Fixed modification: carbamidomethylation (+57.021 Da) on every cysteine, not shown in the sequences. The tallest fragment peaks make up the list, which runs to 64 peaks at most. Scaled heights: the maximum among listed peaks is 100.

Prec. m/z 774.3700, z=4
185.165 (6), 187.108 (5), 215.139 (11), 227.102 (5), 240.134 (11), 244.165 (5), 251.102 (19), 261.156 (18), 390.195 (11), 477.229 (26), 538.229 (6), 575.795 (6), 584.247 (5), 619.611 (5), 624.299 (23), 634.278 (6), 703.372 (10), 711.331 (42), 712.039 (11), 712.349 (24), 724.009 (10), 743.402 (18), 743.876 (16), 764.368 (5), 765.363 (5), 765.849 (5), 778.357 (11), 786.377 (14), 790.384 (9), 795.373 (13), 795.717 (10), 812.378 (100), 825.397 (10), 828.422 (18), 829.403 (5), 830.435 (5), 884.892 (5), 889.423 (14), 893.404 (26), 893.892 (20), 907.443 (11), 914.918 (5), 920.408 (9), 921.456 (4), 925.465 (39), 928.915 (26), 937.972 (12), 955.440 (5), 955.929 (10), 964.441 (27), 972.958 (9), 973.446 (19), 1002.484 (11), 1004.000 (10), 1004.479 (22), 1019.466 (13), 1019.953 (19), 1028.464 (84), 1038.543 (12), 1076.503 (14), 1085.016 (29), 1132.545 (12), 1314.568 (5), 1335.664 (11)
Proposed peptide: DYPAHTEEDKQIQTEAAQLLTSFSEKN selected as M+1
Confidence in the match: fairly confident, 90%
Close rivals: n/a
Elemental formula: C133H205N35O50
Calculated mass: 3092.4575 Da
Explained intensity: 63%
Organism: Homo sapiens
Precursor neutral mass: 3093.451 Da (M+1 peak)
Order not fixed by the main ion series: D1-H5, T6-Q11, I12-Q13, T14-E15, K26-N27
Labelled peaks:
261.156 y2
390.195 y3
477.229 y4
624.299 y5
711.331 y6
812.378 y7
925.465 y8
1038.543 y9
584.247 b5
1314.568 b11
778.357 b13^2+
893.404 b15^2+
928.915 b16^2+
619.611 b16^3+
964.441 b17^2+
1028.464 b18^2+
1085.016 b19^2+
907.443 y8-H2O
825.397 y15-NH3^2+
884.892 b15-NH3^2+
920.408 b16-NH3^2+
955.440 b17-H2O^2+
955.929 b17-NH3^2+
1019.466 b18-H2O^2+
1019.953 b18-NH3^2+
1076.503 b19-NH3^2+
1132.545 b20-H2O^2+
251.102 a2
215.139 internal LT

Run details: The sample under study is from Homo sapiens. Sample conditions: material: exosomes (extracellular vesicles) from AML blasts; clinical group: acute myeloid leukemia; method: LC-MS/MS, Q Exactive. Frag. method: HCD.